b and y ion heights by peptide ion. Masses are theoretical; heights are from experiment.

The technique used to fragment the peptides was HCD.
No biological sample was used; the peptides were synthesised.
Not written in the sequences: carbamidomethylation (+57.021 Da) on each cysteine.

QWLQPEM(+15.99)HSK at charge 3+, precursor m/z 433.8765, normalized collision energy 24
147.113	5	y1
234.145	5	y2
259.623	2	y4^2
315.145	4	b2
371.204	4	y3
372.671	100	y6^2
436.700	5	y7^2
493.242	11	y8^2
518.239	12	y4
556.288	3	b4
577.258	2	b9^2
586.282	3	y9^2
647.282	6	y5
744.334	52	y6

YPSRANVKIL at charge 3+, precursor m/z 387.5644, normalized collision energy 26
132.102	10	y1
245.186	17	y2
261.123	2	b2
373.281	3	y3
450.785	22	y8^2
458.754	3	b8^2
499.311	100	y9^2
515.296	4	b9^2
788.405	3	b7
916.500	1	b8

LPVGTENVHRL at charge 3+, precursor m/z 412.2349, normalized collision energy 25
211.144	11	b2
213.135	3	y3^2
262.669	5	y4^2
288.203	8	y2
319.690	5	y5^2
425.262	35	y3
434.735	5	y7^2
463.246	76	y8^2
512.780	84	y9^2
524.330	8	y4
552.301	5	b10^2
561.307	100	y10^2
638.373	11	y5
711.367	5	b7
767.416	5	y6
925.485	24	y8
1024.553	3	y9

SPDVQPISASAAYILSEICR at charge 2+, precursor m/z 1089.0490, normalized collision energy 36
175.119	14	y1
185.092	18	b2
300.119	100	b3
335.150	4	y2
399.187	34	b4
448.234	11	y3
527.246	12	b5
577.276	4	y4
598.311	5	y10^2
664.308	13	y5
777.392	12	y6
890.476	6	y7
1053.540	12	y8
1124.577	15	y9
1195.614	10	y10
1282.646	17	y11
1353.683	13	y12
1440.715	24	y13
1553.799	8	y14
1650.852	65	y15
1778.911	3	y16
1877.979	2	y17

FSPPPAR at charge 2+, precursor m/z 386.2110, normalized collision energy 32
175.119	16	y1
220.634	56	y4^2
235.108	9	b2
269.161	67	y5^2
343.209	37	y3
440.262	100	y4
537.314	74	y5
624.346	11	y6

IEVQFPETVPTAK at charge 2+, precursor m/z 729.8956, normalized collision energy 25
147.113	1	y1
218.150	1	y2
243.134	53	b2
342.202	17	b3
416.250	39	y4
421.735	5	y8^2
470.261	16	b4
495.269	6	y9^2
515.319	3	y5
559.298	3	y10^2
608.832	10	y11^2
616.366	3	y6
617.329	20	b5
745.409	3	y7
842.462	100	y8
989.530	40	y9
1043.541	3	b9
1117.589	14	y10
1216.657	10	y11

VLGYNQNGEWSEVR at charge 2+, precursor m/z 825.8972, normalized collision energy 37
175.119	59	y1
213.160	75	b2
270.181	66	b3
274.187	86	y2
403.230	18	y3
433.245	2	b4
490.262	59	y4
547.287	4	b5
675.346	3	b6
676.341	95	y5
805.384	22	y6
862.405	95	y7
976.448	100	y8
1104.507	49	y9
1218.550	74	y10
1381.613	9	y11
1438.635	64	y12
1551.719	3	y13